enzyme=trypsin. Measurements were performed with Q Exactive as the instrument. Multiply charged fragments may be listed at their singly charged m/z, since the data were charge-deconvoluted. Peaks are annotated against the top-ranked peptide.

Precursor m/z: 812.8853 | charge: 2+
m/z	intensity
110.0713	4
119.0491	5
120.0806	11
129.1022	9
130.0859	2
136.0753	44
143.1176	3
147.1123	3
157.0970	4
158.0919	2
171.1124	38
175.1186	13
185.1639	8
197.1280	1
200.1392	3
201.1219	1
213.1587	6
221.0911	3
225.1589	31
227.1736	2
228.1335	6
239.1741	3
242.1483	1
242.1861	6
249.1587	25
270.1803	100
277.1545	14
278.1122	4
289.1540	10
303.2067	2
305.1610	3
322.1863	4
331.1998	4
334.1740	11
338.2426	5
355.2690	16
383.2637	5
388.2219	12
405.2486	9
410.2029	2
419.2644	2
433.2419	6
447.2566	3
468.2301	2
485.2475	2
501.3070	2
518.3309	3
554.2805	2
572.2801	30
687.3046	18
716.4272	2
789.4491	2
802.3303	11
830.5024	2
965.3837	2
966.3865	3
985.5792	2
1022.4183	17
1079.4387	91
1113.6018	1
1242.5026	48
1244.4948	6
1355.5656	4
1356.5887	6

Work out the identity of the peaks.
y(1) +R 175.1186; y(2) +F 322.1863; y(3) +Y 485.2475; y(4) +S 572.2801; y(5) +D 687.3046; y(6) +D 802.3303; y(8) +GY 1022.4183; y(9) +G 1079.4387; y(10) +Y 1242.5026; b(2) +IG 171.1124; b(3) +V 270.1803; b(4) +L 383.2637; y(1)-NH3 158.0919; y(2)-NH3 305.1610; a(2) 143.1176; a(3) 242.1861; a(4) 355.2690; internal GV-CO 129.1022; internal GV 157.0970; internal VL-CO 185.1639; internal VL 213.1587; internal YG 221.0911; internal LY-CO 249.1587; internal LY 277.1545; internal YGG 278.1122; internal LYG 334.1740; internal GVLY 433.2419; imm. F 120.0806; imm. Y 136.0753

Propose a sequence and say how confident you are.
IGVLYGGYDDSYFR 99%